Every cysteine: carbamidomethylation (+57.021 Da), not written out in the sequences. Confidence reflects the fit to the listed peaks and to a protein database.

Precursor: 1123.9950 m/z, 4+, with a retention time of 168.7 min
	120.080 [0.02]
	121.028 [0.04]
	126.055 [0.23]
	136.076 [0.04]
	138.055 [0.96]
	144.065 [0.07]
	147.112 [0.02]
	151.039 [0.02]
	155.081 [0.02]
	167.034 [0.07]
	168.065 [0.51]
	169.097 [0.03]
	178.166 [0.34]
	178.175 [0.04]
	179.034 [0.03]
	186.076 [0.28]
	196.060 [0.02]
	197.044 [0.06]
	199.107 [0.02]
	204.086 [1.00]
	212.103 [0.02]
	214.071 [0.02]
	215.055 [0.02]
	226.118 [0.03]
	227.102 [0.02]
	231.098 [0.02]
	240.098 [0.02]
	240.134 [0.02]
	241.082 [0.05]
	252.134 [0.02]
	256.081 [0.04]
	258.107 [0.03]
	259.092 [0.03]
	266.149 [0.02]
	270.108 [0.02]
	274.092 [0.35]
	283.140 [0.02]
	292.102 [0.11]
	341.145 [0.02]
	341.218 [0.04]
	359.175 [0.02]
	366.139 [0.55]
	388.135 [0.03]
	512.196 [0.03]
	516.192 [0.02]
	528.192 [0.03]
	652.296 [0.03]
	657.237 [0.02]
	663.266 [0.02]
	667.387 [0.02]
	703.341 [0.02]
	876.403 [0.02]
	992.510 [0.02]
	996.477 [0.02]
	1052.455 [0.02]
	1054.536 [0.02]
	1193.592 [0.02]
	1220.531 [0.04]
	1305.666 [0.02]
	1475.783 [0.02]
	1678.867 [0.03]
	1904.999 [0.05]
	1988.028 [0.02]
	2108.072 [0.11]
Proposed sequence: LMNAPLYLAEWQNITK plus an N-glycan near 2588 Da; its composition is open
Estimated confidence: 90%
Precursor neutral mass: 4491.951 Da
Labelled peaks: 147.112 is y1 | 1475.783 is y12 | 359.175 is b3 | 138.055 is ox HexNAc fragment | 144.065 is ox HexNAc fragment | 168.065 is ox HexNAc-2H2O | 186.076 is ox HexNAc-H2O | 204.086 is ox HexNAc | 366.139 is ox HexHexNAc | 512.196 is ox HexHexNAcFuc | 528.192 is ox Hex2HexNAc | 1054.536 is Y1^2 | 1904.999 is Y0 | 2108.072 is Y1 | 169.097 is internal-AP | 283.140 is internal-NAP | 136.076 is Imm-Y

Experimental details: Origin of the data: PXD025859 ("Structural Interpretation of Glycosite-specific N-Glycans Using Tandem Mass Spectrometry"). The study develops StrucGP, an algorithm for interpreting site-specific N-glycan structures on intact glycopeptides from tandem mass spectra. Intact glycopeptides from mouse brain, Drosophila cells and a mixture of four standard glycoproteins were analysed, using different combinations of desalting and enrichment columns and exoglycosidase digestions (sialidase, fucosidase, hexosaminidase, galactosidase) to validate the structure assignments. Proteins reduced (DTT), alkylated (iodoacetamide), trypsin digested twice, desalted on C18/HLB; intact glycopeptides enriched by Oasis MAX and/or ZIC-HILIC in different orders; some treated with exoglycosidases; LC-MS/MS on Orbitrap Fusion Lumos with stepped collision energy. Sample conditions: organism: Mus musculus; material: brain; treatment: untreated; extract: C18 desalting, MAX then HILIC glycopeptide enrichment. Enzyme: trypsin. MS/MS on Orbitrap Fusion Lumos, fragmentation by HCD.